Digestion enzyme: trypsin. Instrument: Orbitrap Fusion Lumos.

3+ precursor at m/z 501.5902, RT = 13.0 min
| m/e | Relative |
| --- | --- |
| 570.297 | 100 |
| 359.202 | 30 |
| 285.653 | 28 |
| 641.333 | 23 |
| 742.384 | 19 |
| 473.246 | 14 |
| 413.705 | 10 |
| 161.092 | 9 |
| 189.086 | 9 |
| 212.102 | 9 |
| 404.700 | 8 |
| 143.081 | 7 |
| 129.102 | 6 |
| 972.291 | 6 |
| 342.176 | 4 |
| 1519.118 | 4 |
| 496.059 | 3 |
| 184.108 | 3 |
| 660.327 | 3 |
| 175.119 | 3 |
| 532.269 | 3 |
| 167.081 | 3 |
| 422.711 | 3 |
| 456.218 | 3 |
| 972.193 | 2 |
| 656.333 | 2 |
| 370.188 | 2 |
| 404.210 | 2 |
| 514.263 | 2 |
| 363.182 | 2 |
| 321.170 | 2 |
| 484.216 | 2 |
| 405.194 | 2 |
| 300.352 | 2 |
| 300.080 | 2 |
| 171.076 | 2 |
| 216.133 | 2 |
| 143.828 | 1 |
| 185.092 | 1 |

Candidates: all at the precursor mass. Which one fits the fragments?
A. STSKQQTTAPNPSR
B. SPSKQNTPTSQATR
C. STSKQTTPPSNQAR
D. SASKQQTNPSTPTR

STSKQQTTAPNPSR, option A. b and y ion matches: 12 for A, 2 for B, 4 for C and 1 for D.

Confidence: very strong
Ion assignments:
ion	m/z
a2	161.092
internal-PS-H2O	167.081
b2-H2O	171.076
y1	175.119
internal-PN-CO	184.108
internal-PS	185.092
b2	189.086
internal-PN	212.102
internal-SK	216.133
y5++	285.653
y6++	321.170
y3-NH3	342.176
y3	359.202
y7-NH3++	363.182
b4	404.210
y8-NH3++	413.705
b8-H2O++	422.711
y4-NH3	456.218
y4	473.246
b5-H2O	514.263
b5	532.269
y5	570.297
y6	641.333
b6	660.327
y7	742.384